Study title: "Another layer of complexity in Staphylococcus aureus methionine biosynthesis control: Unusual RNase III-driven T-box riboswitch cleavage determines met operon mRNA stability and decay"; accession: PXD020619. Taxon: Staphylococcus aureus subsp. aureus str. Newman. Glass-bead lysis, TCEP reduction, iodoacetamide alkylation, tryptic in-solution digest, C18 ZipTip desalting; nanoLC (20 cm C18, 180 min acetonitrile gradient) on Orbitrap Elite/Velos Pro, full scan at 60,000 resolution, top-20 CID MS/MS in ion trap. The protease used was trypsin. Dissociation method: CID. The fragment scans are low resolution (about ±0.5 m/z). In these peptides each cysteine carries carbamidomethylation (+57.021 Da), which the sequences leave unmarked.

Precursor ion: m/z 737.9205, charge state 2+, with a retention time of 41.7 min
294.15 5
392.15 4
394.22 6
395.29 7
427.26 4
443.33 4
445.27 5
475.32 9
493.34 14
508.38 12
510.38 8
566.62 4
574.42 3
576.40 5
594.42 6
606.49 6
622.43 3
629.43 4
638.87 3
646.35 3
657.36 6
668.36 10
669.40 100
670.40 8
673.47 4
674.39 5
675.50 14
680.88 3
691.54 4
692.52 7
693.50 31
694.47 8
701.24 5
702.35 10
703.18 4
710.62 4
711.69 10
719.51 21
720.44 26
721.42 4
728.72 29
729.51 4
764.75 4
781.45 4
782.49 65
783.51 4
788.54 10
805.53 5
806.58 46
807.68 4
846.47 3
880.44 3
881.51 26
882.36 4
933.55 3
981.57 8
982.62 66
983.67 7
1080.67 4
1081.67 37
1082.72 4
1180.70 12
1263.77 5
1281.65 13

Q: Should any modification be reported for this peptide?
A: Yes. Modification(s): a heavy SILAC label on K2 and a heavy SILAC label on R14.

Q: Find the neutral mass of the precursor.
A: 1473.826 Da = 2 × (m/z − 1.00728).

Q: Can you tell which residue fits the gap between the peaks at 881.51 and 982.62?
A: With a residue mass of 101.05, threonine (T) matches the gap of 101.11.

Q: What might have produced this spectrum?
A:
1. GK[Label:13C(6)15N(2)]TVVTVLPSNGER[Label:13C(6)15N(4)] (99%)

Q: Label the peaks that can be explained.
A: 669.40 = y6 | 982.62 = y9 | 782.49 = y7 | 806.58 = b8 | 1081.67 = y10 | 693.50 = b7 | 728.72 = parent-H2O++ | 881.51 = y8 | 675.50 = b7-H2O | 493.34 = b5 | 1281.65 = y12 | 1180.70 = y11 | 788.54 = b8-H2O | 475.32 = b5-H2O | 694.47 = b7 iso1 | 670.40 = y6 iso1 | 983.67 = y9 iso1 | 394.22 = b4 | 594.42 = b6 | 576.40 = b6-H2O | 1263.77 = y12-H2O | 783.51 = y7 iso1 | 807.68 = b8 iso1 | 882.36 = y8 iso1 | 1082.72 = y10 iso1